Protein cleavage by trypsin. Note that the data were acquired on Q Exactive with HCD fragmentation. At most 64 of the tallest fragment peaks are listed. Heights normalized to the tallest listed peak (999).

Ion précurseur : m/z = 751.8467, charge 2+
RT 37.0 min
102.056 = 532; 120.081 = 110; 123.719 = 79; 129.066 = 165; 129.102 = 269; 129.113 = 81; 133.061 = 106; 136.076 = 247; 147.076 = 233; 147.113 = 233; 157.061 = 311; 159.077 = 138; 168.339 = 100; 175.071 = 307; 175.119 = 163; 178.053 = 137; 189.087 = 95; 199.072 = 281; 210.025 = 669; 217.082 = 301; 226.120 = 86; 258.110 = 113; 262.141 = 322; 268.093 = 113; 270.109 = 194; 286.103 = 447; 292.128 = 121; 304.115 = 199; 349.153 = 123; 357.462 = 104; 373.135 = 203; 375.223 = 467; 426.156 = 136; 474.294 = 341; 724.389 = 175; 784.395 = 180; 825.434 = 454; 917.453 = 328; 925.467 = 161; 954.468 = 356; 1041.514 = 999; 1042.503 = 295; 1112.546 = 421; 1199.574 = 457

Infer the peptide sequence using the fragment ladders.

The neutral mass is 1501.679 Da for the 2+ precursor at m/z 751.8467.

y ladder, starting at 19.018 for water plus a proton, read from the C-terminus:
y1 147.113: +128.095 = K
y2 262.141: +115.028 = D
y3 375.223: +113.082 = L/I
y4 474.294: +99.071 = V
y6 724.389: +250.095 = a mass that would fit S + Y
y7 825.434: +101.045 = T
y8 954.468: +129.034 = E
y9 1041.514: +87.046 = S
y10 1112.546: +71.032 = A
y11 1199.574: +87.028 = S
MH+ minus the last y ion: 303.11 = an unassigned stretch

b ladder (N-terminus first), start = proton (1.007):
b2 175.071: +174.064 = maybe S + S
b3 304.115: +129.044 = E

What the steps support is {174.064}ESASET{250.095}VLDK; they leave the rest open. L is written for L/I.

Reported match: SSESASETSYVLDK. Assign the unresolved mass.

SS weighs 174.064, for the gap of 174.064.
SY weighs 250.095, for the gap of 250.095.
Total: 1501.678 Da calculated, 1501.679 Da from the precursor.

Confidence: 99%
Fragment matches: 102.056: E immonium; 129.102: y1-H2O; 136.076: Y immonium; 147.076: a2; 147.113: y1; 157.061: b2-H2O; 159.077: internal SA; 175.071: b2; 189.087: internal TS; 199.072: internal SE-H2O; 217.082: internal SE; 262.141: y2; 286.103: b3-H2O; 304.115: b3; 373.135: b4-H2O; 375.223: y3; 474.294: y4; 724.389: y6; 825.434: y7; 954.468: y8; 1041.514: y9; 1112.546: y10; 1199.574: y11